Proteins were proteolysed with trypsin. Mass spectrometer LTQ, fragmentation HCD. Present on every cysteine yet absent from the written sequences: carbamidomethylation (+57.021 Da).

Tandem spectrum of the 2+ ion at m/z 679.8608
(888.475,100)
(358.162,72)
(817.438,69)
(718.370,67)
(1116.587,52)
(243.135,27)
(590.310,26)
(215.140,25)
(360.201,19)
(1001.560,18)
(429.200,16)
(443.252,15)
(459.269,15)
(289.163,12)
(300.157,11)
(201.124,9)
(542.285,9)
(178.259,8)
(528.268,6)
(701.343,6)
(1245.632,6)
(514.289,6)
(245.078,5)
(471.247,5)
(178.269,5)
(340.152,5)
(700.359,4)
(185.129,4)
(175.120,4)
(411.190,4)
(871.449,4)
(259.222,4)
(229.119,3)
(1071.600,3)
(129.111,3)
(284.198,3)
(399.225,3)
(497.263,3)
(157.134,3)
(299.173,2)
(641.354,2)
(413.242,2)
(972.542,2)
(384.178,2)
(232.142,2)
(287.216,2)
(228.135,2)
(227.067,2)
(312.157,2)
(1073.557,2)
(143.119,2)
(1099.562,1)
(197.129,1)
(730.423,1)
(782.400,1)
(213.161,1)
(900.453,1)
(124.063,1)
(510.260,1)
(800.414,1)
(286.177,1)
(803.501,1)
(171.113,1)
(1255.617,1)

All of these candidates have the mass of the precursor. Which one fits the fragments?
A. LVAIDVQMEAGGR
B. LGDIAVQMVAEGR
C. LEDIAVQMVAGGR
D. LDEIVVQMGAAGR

It's C: LEDIAVQMVAGGR.

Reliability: 99%
Explained peaks: y9+ at 888.475, b3+ at 358.162, y8+ at 817.438, y7+ at 718.370, y11+ at 1116.587, b2+ at 243.135, y6+ at 590.310, a2+ at 215.140, y4+ at 360.201, y10+ at 1001.560, EDIA internal at 429.200, a4+ at 443.252, y5+ at 459.269, y3+ at 289.163, DIA internal at 300.157, DI-CO internal at 201.124, b5+ at 542.285, y7-NH3+ at 701.343, y12+ at 1245.632, a5+ at 514.289, ED internal at 245.078, b4+ at 471.247, b3-H2O+ at 340.152, IA internal at 185.129, y1+ at 175.120, y9-NH3+ at 871.449, DI internal at 229.119, IAV internal at 284.198, DIAV internal at 399.225, IA-CO internal at 157.134, AVQ internal at 299.173, b6+ at 641.354, y2+ at 232.142, VQ internal at 228.135, ED-H2O internal at 227.067, AV-CO internal at 143.119, y11-NH3+ at 1099.562, b8+ at 900.453, y8-NH3+ at 800.414, AV internal at 171.113